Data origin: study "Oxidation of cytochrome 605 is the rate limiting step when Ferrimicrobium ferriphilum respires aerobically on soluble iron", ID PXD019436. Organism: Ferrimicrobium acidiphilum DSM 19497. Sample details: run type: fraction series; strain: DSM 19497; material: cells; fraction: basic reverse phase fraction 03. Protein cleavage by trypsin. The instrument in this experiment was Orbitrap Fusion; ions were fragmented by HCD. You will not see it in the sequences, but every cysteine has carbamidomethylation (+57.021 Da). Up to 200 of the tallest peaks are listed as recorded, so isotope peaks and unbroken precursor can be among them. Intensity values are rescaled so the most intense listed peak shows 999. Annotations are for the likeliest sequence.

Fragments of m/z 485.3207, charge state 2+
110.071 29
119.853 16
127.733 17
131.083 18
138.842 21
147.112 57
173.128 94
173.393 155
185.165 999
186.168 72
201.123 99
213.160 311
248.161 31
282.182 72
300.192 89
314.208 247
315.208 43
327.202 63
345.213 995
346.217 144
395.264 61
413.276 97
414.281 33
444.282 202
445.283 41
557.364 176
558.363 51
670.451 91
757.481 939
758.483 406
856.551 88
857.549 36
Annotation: 147.112 y1 +K, 248.161 y2 +T, 345.213 y3 +P, 444.282 y4 +V, 557.364 y5 +I, 670.451 y6 +I, 757.481 y7 +S, 856.551 y8 +V, 213.160 b2 +LV, 300.192 b3 +S, 413.276 b4 +I, 327.202 y3-H2O, 282.182 b3-H2O, 395.264 b4-H2O, 185.165 a2, 173.128 internal SI-CO, 201.123 internal SI, 314.208 internal SII, 186.168 a2 isotope, 315.208 internal SII isotope, 346.217 y3 isotope, 414.281 b4 isotope, 445.283 y4 isotope, 558.363 y5 isotope, 758.483 y7 isotope, 857.549 y8 isotope
Peptide call: LVSIIVPTK (near certain)
PTMs: none; Mass error: -0.2 ppm; Intensity explained: 96%; Bond coverage: 8 of 8; From protein: Putative glycosyltransferase EpsE (epsE2, A0A0D8FY87); Protein positions: 454-462; Measured neutral mass: 968.627 Da